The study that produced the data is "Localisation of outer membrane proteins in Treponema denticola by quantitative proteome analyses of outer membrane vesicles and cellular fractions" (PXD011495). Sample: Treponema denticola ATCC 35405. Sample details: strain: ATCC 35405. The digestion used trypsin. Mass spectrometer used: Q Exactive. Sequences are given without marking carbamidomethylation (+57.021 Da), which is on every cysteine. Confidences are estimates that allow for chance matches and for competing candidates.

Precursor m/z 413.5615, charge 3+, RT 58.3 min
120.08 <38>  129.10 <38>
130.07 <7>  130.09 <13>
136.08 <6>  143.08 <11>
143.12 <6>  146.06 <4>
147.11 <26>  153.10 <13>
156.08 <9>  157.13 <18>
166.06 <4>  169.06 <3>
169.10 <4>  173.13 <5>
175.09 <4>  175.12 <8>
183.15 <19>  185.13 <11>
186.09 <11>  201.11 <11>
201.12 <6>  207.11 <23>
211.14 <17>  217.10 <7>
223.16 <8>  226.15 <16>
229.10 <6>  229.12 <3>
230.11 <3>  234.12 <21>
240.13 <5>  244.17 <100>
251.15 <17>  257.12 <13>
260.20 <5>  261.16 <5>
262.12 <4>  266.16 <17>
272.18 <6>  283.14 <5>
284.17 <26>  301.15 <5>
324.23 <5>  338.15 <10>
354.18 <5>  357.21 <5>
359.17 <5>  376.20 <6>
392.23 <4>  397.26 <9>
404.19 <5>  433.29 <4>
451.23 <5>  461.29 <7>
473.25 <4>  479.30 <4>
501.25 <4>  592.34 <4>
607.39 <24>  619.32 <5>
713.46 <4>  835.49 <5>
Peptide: AANFPMPIIHK
Match confidence: 99%
Mods: none
Elemental formula: C58H91N15O13S
Matched intensity: 36%
Cleavages seen: 8 of 10
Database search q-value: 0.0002
Protein: tRNA N6-adenosine threonylcarbamoyltransferase (tsaD, Q73JV7)
Protein positions: 193-203
Taxon: Treponema denticola
Residues the ladder does not order: P7-I8
Peak assignments:
120.08 <38>(imm F)  129.10 <38>(y1-H2O)
130.07 <7>(?)  130.09 <13>(y1-NH3)
136.08 <6>(?)  143.08 <11>(b2)
143.12 <6>(?)  146.06 <4>(?)
147.11 <26>(y1)  153.10 <13>(?)
156.08 <9>(?)  157.13 <18>(?)
166.06 <4>(?)  169.06 <3>(?)
169.10 <4>(?)  173.13 <5>(?)
175.09 <4>(?)  175.12 <8>(?)
183.15 <19>(?)  185.13 <11>(?)
186.09 <11>(?)  201.11 <11>(?)
201.12 <6>(?)  207.11 <23>(?)
211.14 <17>(?)  217.10 <7>(?)
223.16 <8>(?)  226.15 <16>(?)
229.10 <6>(?)  229.12 <3>(?)
230.11 <3>(?)  234.12 <21>(?)
240.13 <5>(?)  244.17 <100>(?)
251.15 <17>(?)  257.12 <13>(b3)
260.20 <5>(?)  261.16 <5>(?)
262.12 <4>(?)  266.16 <17>(y2-H2O)
272.18 <6>(?)  283.14 <5>(?)
284.17 <26>(y2)  301.15 <5>(?)
324.23 <5>(internal-PII)  338.15 <10>(?)
354.18 <5>(?)  357.21 <5>(?)
359.17 <5>(internal-NFP)  376.20 <6>(a4)
392.23 <4>(?)  397.26 <9>(y3)
404.19 <5>(b4)  433.29 <4>(?)
451.23 <5>(?)  461.29 <7>(internal-PIIH)
473.25 <4>(a5)  479.30 <4>(?)
501.25 <4>(b5)  592.34 <4>(?)
607.39 <24>(y5)  619.32 <5>(?)
713.46 <4>(?)  835.49 <5>(y7)